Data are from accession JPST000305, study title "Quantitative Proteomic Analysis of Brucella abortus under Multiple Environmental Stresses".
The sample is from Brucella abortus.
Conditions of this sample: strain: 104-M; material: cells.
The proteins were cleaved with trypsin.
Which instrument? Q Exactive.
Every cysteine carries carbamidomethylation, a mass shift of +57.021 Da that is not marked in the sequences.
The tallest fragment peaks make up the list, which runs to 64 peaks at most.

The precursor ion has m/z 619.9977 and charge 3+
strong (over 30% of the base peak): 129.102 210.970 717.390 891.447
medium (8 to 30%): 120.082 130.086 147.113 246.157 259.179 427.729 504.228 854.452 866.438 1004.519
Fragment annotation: 147.113 = y1 | 891.447 = y9 | 1004.519 = y10 | 717.390 = b7 | 854.452 = b8 | 427.729 = b8(2+) | 129.102 = y1-H2O | 130.086 = y1-NH3 | 120.082 = imm F
Candidate: KGEGVFVHIGEVTEGTAK [60%] or none of these [40%]
Measured neutral mass: 1856.971 Da